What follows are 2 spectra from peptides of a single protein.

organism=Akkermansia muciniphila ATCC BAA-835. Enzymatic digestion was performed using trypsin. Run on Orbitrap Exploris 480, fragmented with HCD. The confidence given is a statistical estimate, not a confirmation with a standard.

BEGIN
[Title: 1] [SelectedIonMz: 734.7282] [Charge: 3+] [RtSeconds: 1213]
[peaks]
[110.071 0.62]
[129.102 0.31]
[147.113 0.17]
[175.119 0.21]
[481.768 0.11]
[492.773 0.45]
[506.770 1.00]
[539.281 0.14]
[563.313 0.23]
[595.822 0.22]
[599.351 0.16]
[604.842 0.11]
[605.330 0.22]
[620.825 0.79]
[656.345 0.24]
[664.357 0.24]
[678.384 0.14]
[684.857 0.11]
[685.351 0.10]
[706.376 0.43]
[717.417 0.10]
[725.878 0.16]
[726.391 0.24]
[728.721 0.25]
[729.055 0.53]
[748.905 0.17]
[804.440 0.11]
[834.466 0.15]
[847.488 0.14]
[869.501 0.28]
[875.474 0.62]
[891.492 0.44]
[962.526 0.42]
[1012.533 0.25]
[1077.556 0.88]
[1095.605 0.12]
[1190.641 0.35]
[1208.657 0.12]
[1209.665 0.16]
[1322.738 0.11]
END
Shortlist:
#1 YRNIGISAHIDAGKTTLSER, probability 0.99
Matched peaks:
* 175.12 = y1
* 605.33 = y5
* 706.38 = y6
* 834.47 = y7
* 891.49 = y8
* 962.53 = y9
* 481.77 = y9^2+
* 1077.56 = y10
* 539.28 = y10^2+
* 1190.64 = y11
* 595.82 = y11^2+
* 664.36 = y12^2+
* 804.44 = b7
* 875.47 = b8
* 1012.53 = b9
* 506.77 = b9^2+
* 563.31 = b10^2+
* 620.83 = b11^2+
* 656.35 = b12^2+
* 684.86 = b13^2+
* 748.91 = b14^2+
* 728.72 = precursor-H2O^3+
* 729.06 = precursor-NH3^3+
* 110.07 = H immonium

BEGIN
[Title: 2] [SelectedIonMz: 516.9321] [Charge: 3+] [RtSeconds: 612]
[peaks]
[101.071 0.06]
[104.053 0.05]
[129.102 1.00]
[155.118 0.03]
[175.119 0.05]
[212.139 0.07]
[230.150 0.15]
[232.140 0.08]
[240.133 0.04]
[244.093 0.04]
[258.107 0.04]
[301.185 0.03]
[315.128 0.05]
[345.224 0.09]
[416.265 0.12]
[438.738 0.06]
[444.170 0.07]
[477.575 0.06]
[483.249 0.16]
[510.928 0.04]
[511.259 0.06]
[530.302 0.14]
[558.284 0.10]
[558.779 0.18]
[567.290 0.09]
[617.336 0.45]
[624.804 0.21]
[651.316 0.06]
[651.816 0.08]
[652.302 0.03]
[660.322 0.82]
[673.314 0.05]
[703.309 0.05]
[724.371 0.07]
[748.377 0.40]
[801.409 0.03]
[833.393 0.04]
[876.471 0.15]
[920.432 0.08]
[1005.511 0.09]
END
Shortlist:
#1 TKADQEKMSNALGR, probability 0.99
Matched peaks:
* 175.12 = y1
* 232.14 = y2
* 345.22 = y3
* 416.27 = y4
* 530.30 = y5
* 617.34 = y6
* 748.38 = y7
* 876.47 = y8
* 438.74 = y8^2+
* 1005.51 = y9
* 567.29 = y10^2+
* 624.80 = y11^2+
* 660.32 = y12^2+
* 724.37 = y13^2+
* 483.25 = y13^3+
* 230.15 = b2
* 301.19 = b3
* 673.31 = b6
* 801.41 = b7
* 558.28 = y10-H2O^2+
* 558.78 = y10-NH3^2+
* 651.32 = y12-H2O^2+
* 212.14 = b2-H2O
* 510.93 = precursor-H2O^3+
* 511.26 = precursor-NH3^3+
* 244.09 = internal-DQ
* 258.11 = internal-QE
* 315.13 = internal-ADQ
* 444.17 = internal-ADQE
* 101.07 = Q immonium
* 104.05 = M immonium
* 651.82 = y12-H2O^2+ iso1

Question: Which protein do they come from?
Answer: Elongation factor G (fusA, B2UMU2).

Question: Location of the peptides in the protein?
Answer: YRNIGISAHIDAGKTTLSER (17-36), TKADQEKMSNALGR (439-452).

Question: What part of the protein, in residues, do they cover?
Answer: 34 of the 715 residues, or 5%.